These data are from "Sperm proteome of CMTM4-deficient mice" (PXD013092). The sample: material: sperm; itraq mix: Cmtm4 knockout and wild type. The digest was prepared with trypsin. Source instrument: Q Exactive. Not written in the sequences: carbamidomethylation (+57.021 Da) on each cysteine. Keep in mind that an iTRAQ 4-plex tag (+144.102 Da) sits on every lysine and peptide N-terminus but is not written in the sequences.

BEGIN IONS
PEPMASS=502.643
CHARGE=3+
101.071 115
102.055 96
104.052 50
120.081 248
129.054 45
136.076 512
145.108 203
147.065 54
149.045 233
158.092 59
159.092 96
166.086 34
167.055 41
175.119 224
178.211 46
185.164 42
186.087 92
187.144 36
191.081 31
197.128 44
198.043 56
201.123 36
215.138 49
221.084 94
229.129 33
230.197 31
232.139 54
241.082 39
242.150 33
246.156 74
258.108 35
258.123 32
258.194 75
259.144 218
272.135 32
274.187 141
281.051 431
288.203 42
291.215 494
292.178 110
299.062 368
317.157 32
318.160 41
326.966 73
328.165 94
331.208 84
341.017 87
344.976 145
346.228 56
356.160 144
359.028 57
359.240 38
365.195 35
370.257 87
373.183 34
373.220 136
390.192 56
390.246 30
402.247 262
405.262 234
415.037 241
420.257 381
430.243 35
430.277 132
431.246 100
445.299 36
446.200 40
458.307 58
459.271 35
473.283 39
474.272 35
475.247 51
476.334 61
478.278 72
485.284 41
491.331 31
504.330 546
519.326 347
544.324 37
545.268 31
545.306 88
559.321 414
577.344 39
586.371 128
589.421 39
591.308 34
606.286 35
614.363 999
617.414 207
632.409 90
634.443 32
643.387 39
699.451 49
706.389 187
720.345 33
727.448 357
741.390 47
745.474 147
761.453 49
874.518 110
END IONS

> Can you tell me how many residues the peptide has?
It contains 10 residues.

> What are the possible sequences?
FIVLQELVEK
Confidence: high

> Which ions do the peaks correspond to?
imm(Q) = 101.071, imm(E) = 102.055, imm(F) = 120.081, cleaved tag = 145.108, y1-NH3 = 274.187, y1 = 291.215, b1 = 292.178, y2-H2O = 402.247, b2 = 405.262, y2 = 420.257, a3 = 476.334, b3 = 504.330, y3 = 519.326, a4 = 589.421, b4 = 617.414, y4 = 632.409, b5 = 745.474, y5 = 761.453, b6 = 874.518

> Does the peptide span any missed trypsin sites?
The peptide contains none.

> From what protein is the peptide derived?
U3 small nucleolar RNA-associated protein 15 homolog (Utp15, Q8C7V3), residues 463 to 472.

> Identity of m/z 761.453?
m/z 761.453 = y5; the last 5 residues (ELVEK), charge 1+.